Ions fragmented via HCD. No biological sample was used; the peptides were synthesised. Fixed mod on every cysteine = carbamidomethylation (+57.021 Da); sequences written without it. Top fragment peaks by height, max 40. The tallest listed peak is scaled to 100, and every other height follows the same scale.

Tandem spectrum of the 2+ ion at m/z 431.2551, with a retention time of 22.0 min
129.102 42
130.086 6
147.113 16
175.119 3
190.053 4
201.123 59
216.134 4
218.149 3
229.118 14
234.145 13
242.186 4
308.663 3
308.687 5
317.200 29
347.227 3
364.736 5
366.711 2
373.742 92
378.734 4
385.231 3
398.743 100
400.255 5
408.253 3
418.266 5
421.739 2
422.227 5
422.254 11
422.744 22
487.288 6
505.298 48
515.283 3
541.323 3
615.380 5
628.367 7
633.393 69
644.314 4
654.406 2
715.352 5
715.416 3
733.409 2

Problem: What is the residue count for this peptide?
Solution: Number of residues: 8.

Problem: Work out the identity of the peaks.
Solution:
- 147.113: y1
- 234.145: y2
- 347.227: y3
- 418.266: y4
- 505.298: y5
- 633.393: y6
- 317.200: y6^2
- 373.742: y7^2
- 229.118: b2
- 515.283: b5
- 628.367: b6
- 129.102: y1-H2O
- 130.086: y1-NH3
- 216.134: y2-H2O
- 400.255: y4-H2O
- 487.288: y5-H2O
- 615.380: y6-H2O
- 308.687: y6-NH3^2
- 364.736: y7-H2O^2
- 201.123: a2
- 422.254: prec-H2O^2
- 422.744: prec-NH3^2
- 242.186: int(IK)

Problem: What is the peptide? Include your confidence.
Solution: DIKSALSK (confident)

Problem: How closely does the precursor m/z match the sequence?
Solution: m/z (calc) = 431.2556; error = -1.3 ppm.

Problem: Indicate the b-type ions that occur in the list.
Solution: b2, b5 and b6.

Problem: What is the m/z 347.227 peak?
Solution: Peak at m/z 347.227, assigned y3: the last 3 residues (LSK), charge 1+.

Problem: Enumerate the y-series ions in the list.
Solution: y1, y2, y3, y4, y5, y6 and y7.